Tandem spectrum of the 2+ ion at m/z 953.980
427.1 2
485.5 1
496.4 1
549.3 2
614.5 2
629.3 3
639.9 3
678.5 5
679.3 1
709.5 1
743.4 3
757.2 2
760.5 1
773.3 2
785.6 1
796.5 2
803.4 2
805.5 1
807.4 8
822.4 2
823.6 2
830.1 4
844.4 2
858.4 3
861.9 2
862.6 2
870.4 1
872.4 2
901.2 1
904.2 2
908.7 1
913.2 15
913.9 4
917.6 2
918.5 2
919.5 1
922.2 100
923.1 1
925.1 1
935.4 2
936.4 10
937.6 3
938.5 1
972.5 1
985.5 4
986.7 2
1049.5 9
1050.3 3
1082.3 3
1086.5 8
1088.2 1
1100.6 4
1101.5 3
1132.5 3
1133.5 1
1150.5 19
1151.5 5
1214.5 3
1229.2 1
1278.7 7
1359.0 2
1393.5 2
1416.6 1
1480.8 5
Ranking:
1) ALLESDKTLEEENM[Oxidation]IR (prob. 99%)
Monoisotopic mass: 1905.9354 Da | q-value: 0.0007 | Measured neutral mass: 1905.945 Da
Annotated peaks: 549.3 y4, 629.3 b6, 639.9 y10(2+), 678.5 y5, 679.3 y5+i, 796.5 y13-H2O(2+), 807.4 y6, 858.4 b8, 936.4 y7, 937.6 y7+i, 1049.5 y8, 1050.3 y8+i, 1100.6 b10, 1101.5 b10+i, 1132.5 y9-H2O, 1150.5 y9, 1151.5 y9+i, 1278.7 y10, 1480.8 y12

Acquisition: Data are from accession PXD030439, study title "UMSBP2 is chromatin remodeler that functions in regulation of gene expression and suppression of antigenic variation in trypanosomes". Source organism: Trypanosoma brucei. Conditions of this sample: material: cell lysate; treatment: affinity pull-down with TbUMSBP2 bait; extract: high-salt eluate, SDS-PAGE gel band, tryptic digest. Digestion enzyme: trypsin. Run on LTQ Orbitrap, fragmented with CID. Low-resolution MS/MS; allow 0.5 m/z on fragment masses.